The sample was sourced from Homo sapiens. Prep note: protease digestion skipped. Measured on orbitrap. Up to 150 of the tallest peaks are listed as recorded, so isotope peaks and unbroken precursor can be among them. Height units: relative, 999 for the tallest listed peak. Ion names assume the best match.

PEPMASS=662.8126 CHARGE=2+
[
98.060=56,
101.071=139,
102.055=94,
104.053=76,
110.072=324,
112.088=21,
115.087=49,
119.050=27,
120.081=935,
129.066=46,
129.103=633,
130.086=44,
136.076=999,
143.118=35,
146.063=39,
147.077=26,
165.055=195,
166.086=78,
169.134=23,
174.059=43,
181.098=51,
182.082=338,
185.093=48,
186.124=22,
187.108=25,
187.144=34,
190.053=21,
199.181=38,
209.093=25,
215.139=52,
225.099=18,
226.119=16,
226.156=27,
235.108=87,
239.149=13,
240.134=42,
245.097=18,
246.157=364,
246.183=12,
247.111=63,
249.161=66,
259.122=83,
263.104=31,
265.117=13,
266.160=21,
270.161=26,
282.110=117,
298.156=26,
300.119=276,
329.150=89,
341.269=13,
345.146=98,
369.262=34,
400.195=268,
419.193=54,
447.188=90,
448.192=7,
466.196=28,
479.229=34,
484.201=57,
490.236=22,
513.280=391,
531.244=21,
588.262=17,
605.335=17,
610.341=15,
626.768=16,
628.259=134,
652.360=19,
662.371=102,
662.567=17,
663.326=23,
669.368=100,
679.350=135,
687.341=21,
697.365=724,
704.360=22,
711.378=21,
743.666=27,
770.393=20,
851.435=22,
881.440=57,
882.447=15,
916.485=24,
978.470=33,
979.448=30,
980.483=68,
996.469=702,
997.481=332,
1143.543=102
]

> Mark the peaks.
182.082: y1, 329.150: y2, 628.259: y5, 400.195: b3, 513.280: b4, 697.365: b6, 881.440: b8, 996.469: b9, 1143.543: b10, 679.350: b6-H2O, 978.470: b9-H2O, 979.448: b9-NH3, 669.368: a6, 185.093: internal PS, 235.108: internal DF-CO, 263.104: internal DF, 282.110: internal PSD-H2O, 300.119: internal PSD, 447.188: internal PSDF, 484.201: internal PSPSD, 101.071: immonium Q, 112.088: immonium R-NH3, 120.081: immonium F, 136.076: immonium Y, 448.192: internal PSDF M+1, 882.447: b8 M+1, 997.481: b9 M+1

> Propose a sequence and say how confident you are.
RQDLPSPSDFY [99%]

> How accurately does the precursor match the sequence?
We calculate m/z 662.8120, so the error is +0.8 ppm.

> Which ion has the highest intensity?
Peak m/z 136.076 -> immonium Y: the immonium ion of tyrosine.